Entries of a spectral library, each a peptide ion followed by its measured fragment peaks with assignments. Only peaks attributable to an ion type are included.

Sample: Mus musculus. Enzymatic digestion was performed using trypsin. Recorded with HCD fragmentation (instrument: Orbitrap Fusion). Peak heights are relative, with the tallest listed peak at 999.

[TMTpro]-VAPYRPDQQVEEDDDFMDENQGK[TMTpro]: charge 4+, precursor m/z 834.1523
[1031.490]=999 b15++|[508.343]=564 y2|[120.081]=271 imm F|[1105.025]=250 b16++|[680.373]=217 b9++|[451.322]=208 y1|
[794.428]=206 b11++|[729.907]=203 b10++|[858.950]=177 b12++|[552.314]=141 b7++|[636.401]=128 y3|[973.977]=125 b14++|
[404.284]=122 b1|[916.465]=114 b13++|[619.376]=109 y3-NH3|[475.322]=95 b2|[1022.985]=95 b15-NH3++|[305.215]=80 whole tag|
[245.077]=78 int ED|[1103.612]=68 b7|[1022.486]=67 b15-H2O++|[104.053]=67 imm M|[977.490]=63 y6-NH3|[750.445]=63 y4|
[733.419]=51 y4-NH3|[862.460]=49 y5-NH3|[1228.062]=49 b18++|[994.516]=46 y6|[376.290]=40 a1|[446.272]=36 b5++|
[217.083]=36 int ED-CO|[259.093]=31 int EE|[102.055]=24 imm E|[243.109]=23 int NQ|[101.071]=19 imm Q|[136.076]=19 imm Y
Match confidence: 99%

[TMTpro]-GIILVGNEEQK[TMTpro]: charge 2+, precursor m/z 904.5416
[451.322]=999 y1|[475.322]=941 b2|[701.491]=765 b4|[588.405]=743 b3|[362.237]=710 b1|[1008.531]=555 y6|
[800.559]=536 b5|[305.216]=412 whole tag|[1107.602]=347 y7|[447.328]=247 a2|[708.419]=185 y3
Match confidence: 99%

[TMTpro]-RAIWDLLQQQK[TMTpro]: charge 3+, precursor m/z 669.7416
[451.321]=999 y1|[579.381]=556 y2|[946.556]=552 b5|[707.439]=449 y3|[818.472]=371 y4-NH3|[835.498]=371 y4|
[1059.641]=355 b6|[690.413]=331 y3-NH3|[473.781]=291 b5++|[305.215]=287 whole tag|[562.354]=274 y2-NH3|[1172.725]=197 b7|
[617.434]=175 a3|[948.582]=149 y5|[504.348]=116 a2|[323.226]=114 b3++|[532.344]=106 b2|[689.427]=103 y3-H2O|
[101.071]=103 imm Q|[530.325]=90 b6++|[281.680]=68 y2-NH3++|[464.777]=57 b5-H2O++|[561.368]=53 y2-H2O|[1061.653]=43 y6
Match confidence: 90%